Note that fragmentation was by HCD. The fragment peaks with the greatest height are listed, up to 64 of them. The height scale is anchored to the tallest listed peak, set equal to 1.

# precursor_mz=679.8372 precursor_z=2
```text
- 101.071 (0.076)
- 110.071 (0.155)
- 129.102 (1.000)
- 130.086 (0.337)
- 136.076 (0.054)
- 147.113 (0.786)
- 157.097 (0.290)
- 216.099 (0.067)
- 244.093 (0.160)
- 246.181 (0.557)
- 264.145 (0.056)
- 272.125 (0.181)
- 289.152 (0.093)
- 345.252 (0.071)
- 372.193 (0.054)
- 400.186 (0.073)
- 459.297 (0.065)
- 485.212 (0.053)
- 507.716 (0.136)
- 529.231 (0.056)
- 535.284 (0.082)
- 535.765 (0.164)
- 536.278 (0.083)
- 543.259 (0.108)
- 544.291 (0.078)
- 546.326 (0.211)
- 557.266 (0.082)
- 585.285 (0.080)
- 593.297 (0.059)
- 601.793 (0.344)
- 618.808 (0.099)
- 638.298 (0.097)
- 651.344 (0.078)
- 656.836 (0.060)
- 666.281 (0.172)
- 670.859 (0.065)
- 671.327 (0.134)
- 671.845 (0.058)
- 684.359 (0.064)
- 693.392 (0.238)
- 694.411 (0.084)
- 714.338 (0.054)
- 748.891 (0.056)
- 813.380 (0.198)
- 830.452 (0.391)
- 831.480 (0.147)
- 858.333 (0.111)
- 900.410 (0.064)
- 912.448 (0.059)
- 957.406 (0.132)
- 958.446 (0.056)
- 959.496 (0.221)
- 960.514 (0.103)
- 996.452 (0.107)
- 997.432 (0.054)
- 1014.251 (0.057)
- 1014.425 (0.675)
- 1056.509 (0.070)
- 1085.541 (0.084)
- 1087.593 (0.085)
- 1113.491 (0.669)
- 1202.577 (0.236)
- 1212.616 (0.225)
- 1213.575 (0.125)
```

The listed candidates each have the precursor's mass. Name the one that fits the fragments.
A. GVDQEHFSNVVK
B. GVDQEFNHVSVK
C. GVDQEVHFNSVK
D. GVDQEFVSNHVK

It is A, GVDQEHFSNVVK.

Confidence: almost certain
Peak annotations:
147.113,y1
246.181,y2
345.252,y3
459.297,y4
546.326,y5
693.392,y6
830.452,y7
959.496,y8
1202.577,y10
601.793,y10(2+)
157.097,b2
272.125,b3
400.186,b4
529.231,b5
666.281,b6
1014.425,b9
507.716,b9(2+)
1113.491,b10
130.086,y1-NH3
535.284,y9-H2O(2+)
535.765,y9-NH3(2+)
129.102,a2
671.327,precursor-NH3(2+)
216.099,internal DQ-CO
244.093,internal DQ
101.071,Imm-Q
110.071,Imm-H